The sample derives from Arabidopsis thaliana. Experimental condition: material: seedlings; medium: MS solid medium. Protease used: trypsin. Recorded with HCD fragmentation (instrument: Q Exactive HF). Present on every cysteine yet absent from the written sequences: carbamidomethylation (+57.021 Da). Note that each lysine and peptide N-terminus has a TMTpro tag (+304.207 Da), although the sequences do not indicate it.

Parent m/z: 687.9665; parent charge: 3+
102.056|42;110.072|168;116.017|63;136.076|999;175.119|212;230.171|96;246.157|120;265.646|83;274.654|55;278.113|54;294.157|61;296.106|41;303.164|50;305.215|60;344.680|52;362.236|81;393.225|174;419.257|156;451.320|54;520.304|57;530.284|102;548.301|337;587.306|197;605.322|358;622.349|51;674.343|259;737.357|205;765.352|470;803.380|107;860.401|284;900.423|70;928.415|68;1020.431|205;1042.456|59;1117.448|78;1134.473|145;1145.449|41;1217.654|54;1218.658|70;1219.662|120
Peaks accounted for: 175.119 y1, 246.157 y2, 393.225 y3, 530.284 y4, 265.646 y4(2+), 587.306 y5, 294.157 y5(2+), 344.680 y6(2+), 803.380 y7, 860.401 y8, 1020.431 y9, 1134.473 y10, 362.236 b1, 419.257 b2, 548.301 b3, 605.322 b4, 765.352 b5, 928.415 b6, 1042.456 b7, 1117.448 y10-17, 520.304 a3, 737.357 a5, 900.423 a6, 278.113 internal-YN, 102.056 Imm-E, 110.072 Imm-H, 136.076 Imm-Y, 305.215 cleaved tag
What it could be:
* GGEGCYNCGDTGHFAR: secure, 99%
Calculated monoisotopic mass: 2060.8753 Da | Bonds covered: 15 of 15 | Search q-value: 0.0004 | Residues the ladder does not order: none